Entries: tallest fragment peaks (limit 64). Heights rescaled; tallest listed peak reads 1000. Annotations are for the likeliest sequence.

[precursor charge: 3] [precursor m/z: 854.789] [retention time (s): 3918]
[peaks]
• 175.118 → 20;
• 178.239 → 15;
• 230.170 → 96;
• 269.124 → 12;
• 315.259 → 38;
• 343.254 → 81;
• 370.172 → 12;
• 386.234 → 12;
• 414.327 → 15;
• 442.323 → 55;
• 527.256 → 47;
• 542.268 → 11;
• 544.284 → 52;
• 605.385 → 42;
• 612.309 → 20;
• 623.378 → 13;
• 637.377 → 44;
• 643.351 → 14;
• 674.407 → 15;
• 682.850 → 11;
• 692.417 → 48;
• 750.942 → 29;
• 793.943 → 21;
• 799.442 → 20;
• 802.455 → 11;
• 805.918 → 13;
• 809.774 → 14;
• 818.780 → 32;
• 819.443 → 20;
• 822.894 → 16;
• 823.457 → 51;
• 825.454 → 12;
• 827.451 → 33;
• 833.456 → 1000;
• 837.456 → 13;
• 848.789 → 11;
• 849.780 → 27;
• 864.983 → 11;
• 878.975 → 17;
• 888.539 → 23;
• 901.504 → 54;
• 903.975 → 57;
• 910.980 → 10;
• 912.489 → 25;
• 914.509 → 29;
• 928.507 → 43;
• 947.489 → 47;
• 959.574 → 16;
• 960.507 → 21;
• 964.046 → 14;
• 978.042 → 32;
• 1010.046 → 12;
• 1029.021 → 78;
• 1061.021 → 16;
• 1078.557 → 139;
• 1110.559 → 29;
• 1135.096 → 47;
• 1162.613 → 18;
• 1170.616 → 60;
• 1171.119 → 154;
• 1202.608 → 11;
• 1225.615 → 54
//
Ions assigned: 175.118 = y1, 544.284 = y5, 643.351 = y6, 1061.021 = y20^2+, 1110.559 = y21^2+, 343.254 = b1, 442.323 = b2, 605.385 = b3, 692.417 = b4, 888.539 = b6, 959.574 = b7, 637.377 = b10^2+, 793.943 = b13^2+, 837.456 = b14^2+, 910.980 = b15^2+, 960.507 = b16^2+, 1010.046 = b17^2+, 527.256 = y5-NH3, 825.454 = y8-CH4SO, 912.489 = y9-CH4SO, 1225.615 = y12-CH4SO, 1029.021 = y20-CH4SO^2+, 674.407 = b4-H2O, 1078.557 = b19-NH3^2+, 1135.096 = b20-H2O^2+, 315.259 = a1, 414.327 = a2, 833.456 = parent-CH4SO^3+, 848.789 = parent-H2O^3+, 269.124 = internal PGN, 370.172 = internal PGNT, 230.170 = cleaved tag
Sequence: [+229.1629]-IVYSPVAGTRPSESM[+15.9949]VVPGNTR
Est. probability: 0.99
Modifications: a TMT 6/10/11-plex tag on the N-terminus and oxidation on M15; Monoisotopic mass: 2561.3475 Da; Share of listed intensity explained: 70%; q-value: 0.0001; Species: Felis catus; Measured neutral mass: 2561.345 Da; Order taken from the database: P5-V6, G8-R10, P11-E13, P18-T21

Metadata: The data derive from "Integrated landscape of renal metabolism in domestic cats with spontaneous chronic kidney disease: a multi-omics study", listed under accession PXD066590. The sample derives from Felis catus. The sample: material: kidney medulla. The digesting enzyme was trypsin. Source instrument: Orbitrap Fusion Lumos.